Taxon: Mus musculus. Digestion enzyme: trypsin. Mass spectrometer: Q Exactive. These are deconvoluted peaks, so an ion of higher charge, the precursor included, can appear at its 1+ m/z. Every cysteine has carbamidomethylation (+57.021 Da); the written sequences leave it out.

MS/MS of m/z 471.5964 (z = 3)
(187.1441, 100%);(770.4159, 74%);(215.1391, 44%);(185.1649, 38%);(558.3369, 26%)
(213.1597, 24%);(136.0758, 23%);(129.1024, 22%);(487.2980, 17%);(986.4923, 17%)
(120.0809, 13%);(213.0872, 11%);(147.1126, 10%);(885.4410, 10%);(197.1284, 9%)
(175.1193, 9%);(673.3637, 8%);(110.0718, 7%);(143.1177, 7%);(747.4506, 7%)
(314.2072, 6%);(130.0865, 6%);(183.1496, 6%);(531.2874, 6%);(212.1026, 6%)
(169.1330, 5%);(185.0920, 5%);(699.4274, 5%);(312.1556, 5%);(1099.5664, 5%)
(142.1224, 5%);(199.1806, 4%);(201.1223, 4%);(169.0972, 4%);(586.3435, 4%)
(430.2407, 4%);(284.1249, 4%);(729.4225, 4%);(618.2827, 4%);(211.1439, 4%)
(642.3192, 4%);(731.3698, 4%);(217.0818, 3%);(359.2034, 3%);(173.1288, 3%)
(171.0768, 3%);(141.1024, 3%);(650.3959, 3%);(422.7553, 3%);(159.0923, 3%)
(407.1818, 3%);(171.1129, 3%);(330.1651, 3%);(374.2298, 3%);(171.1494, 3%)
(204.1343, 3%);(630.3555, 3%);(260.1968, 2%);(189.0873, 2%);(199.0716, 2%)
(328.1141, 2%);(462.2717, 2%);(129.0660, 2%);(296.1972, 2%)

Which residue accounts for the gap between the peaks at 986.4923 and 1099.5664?
The observed gap, 113.0741, agrees with the residue mass of leucine or isoleucine (L/I), 113.0841.

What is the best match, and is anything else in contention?
TLVLTDPDAPSRK (99%)

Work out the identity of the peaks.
[(129.1024, "y1-H2O"), (130.0865, "y1-NH3"), (141.1024, "internal AP-CO"), (147.1126, "y1"), (169.0972, "internal AP"), (185.0920, "internal PS"), (185.1649, "internal LV-CO"), (187.1441, "a2"), (189.0873, "internal TD-CO"), (197.1284, "b2-H2O"), (199.0716, "internal TD-H2O"), (213.0872, "internal DP"), (213.1597, "internal LV"), (215.1391, "b2"), (217.0818, "internal TD"), (284.1249, "internal PDA"), (296.1972, "b3-H2O"), (312.1556, "internal LTD-H2O"), (314.2072, "b3"), (328.1141, "internal DPD"), (330.1651, "internal LTD"), (487.2980, "y4"), (558.3369, "y5"), (673.3637, "y6"), (770.4159, "y7"), (885.4410, "y8"), (986.4923, "y9"), (1099.5664, "y10")]

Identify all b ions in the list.
b2 and b3.

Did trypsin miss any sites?
Count: 1. Location: after R12.